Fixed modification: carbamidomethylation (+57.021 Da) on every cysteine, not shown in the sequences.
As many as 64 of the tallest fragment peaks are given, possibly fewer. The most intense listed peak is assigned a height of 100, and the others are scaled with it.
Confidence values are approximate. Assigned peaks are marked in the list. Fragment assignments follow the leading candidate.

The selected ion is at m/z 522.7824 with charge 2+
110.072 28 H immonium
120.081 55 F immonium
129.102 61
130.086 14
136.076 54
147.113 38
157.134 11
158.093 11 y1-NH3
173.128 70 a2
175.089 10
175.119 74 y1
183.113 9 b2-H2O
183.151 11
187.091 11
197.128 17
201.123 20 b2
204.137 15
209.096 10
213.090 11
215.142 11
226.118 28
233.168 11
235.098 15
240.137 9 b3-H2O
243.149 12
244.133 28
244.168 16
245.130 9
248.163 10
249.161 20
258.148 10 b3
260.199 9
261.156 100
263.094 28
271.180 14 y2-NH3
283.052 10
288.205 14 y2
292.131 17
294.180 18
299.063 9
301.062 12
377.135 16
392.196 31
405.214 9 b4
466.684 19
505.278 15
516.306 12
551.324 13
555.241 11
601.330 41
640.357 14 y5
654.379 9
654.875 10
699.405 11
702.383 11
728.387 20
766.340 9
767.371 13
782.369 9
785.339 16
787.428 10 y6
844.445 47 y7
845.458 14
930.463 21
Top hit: SLGFNTHIR
Est. probability: 99%
Modified residues: none; Calculated mass: 1043.5512 Da; Explained intensity: 30%; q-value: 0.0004; Order taken from the database: S1-L2, N5-H7

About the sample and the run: The sample analysed here came from Bos taurus. Recorded for this sample: strain: Holstein; material: rumen epithelium. Cleavage enzyme: trypsin. These are HCD spectra acquired on Q Exactive HF.